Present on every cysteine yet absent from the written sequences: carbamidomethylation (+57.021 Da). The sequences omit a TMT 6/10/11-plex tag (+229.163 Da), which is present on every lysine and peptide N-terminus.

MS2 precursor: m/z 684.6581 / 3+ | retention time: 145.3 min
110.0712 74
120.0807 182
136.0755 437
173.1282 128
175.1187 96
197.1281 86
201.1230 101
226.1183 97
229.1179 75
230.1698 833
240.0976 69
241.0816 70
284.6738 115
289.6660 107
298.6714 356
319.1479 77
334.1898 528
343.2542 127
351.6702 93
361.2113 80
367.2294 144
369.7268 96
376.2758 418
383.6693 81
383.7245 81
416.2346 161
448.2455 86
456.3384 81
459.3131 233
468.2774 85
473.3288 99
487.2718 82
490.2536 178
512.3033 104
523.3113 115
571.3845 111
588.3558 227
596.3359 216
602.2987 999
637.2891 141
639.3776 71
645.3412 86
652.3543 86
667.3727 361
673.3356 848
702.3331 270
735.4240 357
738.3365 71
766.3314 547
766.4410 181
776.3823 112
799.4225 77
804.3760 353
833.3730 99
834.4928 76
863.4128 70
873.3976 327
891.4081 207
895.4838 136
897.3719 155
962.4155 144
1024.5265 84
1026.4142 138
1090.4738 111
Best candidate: MEM[+15.9949]EMEQVFEM[+15.9949]K, 99%
PTMs: oxidation on M3 and oxidation on M11; Molecular formula: C81[13C]8H144N16[15N]2O28S4; Mass error: +1.7 ppm; Bond coverage: 10 of 11; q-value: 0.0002; Measured neutral mass: 2050.952 Da; Residues the ladder does not order: Q7-V8
Fragment ions: 120.0807 is immonium F | 230.1698 is intact tag | 361.2113 is b1 | 376.2758 is y1 | 459.3131 is y2-CH4SO | 490.2536 is b2 | 523.3113 is y2 | 588.3558 is y3-CH4SO | 637.2891 is b3 | 652.3543 is y3 | 702.3331 is b4-CH4SO | 735.4240 is y4-CH4SO | 738.3365 is a4 | 766.3314 is b4 | 799.4225 is y4 | 833.3730 is b5-CH4SO | 834.4928 is y5-CH4SO | 897.3719 is b5 | 962.4155 is b6-CH4SO | 1026.4142 is b6 | 1090.4738 is b7-CH4SO

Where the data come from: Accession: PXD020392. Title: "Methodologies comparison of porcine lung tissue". Origin (species): Sus scrofa domesticus. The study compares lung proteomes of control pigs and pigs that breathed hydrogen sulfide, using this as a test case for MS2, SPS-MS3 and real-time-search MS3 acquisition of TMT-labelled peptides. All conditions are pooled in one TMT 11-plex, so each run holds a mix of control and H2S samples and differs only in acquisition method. Cleaved with trypsin. Fragmentation: HCD; instrument: Orbitrap Fusion Lumos.